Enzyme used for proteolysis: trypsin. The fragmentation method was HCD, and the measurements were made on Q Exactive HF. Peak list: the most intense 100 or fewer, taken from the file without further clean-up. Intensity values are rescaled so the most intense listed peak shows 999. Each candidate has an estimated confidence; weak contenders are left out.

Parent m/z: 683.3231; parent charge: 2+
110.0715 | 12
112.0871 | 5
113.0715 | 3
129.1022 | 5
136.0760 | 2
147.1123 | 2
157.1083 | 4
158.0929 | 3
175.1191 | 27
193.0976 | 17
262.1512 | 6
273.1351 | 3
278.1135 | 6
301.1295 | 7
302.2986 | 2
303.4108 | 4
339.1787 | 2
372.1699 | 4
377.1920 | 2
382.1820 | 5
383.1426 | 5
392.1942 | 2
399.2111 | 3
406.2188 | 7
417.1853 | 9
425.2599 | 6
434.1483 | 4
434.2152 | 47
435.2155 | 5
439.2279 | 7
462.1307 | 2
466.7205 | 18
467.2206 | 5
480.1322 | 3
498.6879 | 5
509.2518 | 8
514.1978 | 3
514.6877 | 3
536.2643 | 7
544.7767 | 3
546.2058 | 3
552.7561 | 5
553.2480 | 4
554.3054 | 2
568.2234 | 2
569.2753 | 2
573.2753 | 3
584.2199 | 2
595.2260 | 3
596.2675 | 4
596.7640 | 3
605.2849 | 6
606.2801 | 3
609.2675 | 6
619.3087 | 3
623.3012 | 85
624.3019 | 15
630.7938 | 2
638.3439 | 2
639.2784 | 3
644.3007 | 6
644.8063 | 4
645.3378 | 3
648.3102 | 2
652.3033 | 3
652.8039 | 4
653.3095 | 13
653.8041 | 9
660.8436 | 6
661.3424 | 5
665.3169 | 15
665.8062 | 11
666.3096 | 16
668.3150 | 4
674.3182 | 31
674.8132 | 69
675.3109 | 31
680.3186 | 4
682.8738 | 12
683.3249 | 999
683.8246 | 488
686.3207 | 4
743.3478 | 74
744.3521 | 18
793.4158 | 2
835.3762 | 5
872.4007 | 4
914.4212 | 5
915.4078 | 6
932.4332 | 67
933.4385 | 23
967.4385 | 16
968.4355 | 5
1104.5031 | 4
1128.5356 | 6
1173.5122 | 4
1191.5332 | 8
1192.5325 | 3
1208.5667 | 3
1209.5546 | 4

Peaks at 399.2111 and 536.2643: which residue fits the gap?
A residue mass of 137.0589, that of histidine (H), matches the observed gap of 137.0532.

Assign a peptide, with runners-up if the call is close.
(+57.02)-YGRPPDSHHSR
ID confidence: highly likely, 90%

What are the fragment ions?
Imm-H = 110.0715; Imm-R-NH3 = 112.0871; Imm-Y = 136.0760; y1-H2O = 157.1083; y1-NH3 = 158.0929; y1 = 175.1191; a1 = 193.0976; y2 = 262.1512; b2 = 278.1135; y3-NH3 = 382.1820; y3 = 399.2111; a3 = 406.2188; b3-NH3 = 417.1853; b3 = 434.2152; b3 M+1 = 435.2155; y8^2+ = 466.7205; y8^2+ M+1 = 467.2206; y4 = 536.2643; y9^2+ = 544.7767; b9^2+ = 552.7561; y10^2+ = 573.2753; b10^2+ = 596.2675; b10^2+ M+1 = 596.7640; y5-H2O = 605.2849; y5-NH3 = 606.2801; y5 = 623.3012; y5 M+1 = 624.3019; parent-H2O^2+ = 674.3182; parent-NH3^2+ = 674.8132; parent-NH3^2+ M+1 = 675.3109; parent^2+ = 683.3249; parent^2+ M+1 = 683.8246; b6 = 743.3478; b6 M+1 = 744.3521; y7 = 835.3762; y8-H2O = 914.4212; y8-NH3 = 915.4078; y8 = 932.4332; y8 M+1 = 933.4385; b8 = 967.4385; b8 M+1 = 968.4355; b9 = 1104.5031; y10-NH3 = 1128.5356; b10-H2O = 1173.5122; b10 = 1191.5332; b10 M+1 = 1192.5325

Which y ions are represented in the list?
y1, y2, y3, y4, y5, y7, y8, y9 and y10.

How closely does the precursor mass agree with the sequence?
Calculated m/z 683.3240 implies an error of -1.3 ppm.

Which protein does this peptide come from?
Serine/arginine-rich splicing factor 2 (SRSF2, Q01130), residues 92 to 102.